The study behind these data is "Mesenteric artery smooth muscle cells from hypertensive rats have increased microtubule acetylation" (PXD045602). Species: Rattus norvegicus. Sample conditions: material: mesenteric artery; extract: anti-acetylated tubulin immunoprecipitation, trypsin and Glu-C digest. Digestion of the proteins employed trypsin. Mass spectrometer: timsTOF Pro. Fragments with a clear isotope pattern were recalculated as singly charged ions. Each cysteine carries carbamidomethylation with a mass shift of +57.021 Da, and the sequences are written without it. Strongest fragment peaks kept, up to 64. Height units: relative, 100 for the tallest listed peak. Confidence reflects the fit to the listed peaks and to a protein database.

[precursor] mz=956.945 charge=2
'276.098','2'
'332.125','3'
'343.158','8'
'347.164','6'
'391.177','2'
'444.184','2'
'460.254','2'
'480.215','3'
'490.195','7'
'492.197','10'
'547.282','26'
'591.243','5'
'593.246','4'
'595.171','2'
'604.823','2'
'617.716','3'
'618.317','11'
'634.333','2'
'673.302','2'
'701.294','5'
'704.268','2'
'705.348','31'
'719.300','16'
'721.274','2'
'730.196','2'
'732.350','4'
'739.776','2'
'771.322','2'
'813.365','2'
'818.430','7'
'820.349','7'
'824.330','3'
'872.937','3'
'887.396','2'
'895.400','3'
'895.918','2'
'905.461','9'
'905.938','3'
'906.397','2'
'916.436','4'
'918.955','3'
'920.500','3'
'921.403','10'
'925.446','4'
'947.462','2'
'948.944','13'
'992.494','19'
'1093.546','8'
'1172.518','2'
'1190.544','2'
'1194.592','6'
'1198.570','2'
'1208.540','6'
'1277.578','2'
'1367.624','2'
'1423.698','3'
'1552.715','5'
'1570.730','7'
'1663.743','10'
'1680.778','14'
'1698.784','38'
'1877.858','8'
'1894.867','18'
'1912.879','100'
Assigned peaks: y3 +GDR (347.16), y4 +L (460.25), y5 +S (547.28), y6 +A (618.32), y7 +S (705.35), y8 +L (818.43), y9 +S (905.46), y10 +S (992.49), y11 +T (1093.55), b7 (820.35), b8 +T (921.40), b11 +SSL (1208.54), b11-18 (1190.54), b12-18 (1277.58), parent (1912.88)
Best match: DIQM(ox)TQSTSSLSASLGDR
Posterior probability: 0.99
Other candidates: none
Molecular formula: C75H129N23O33S
Intensity explained: 49%
Bonds covered: 9 of 17
Neutral mass: 1911.875 Da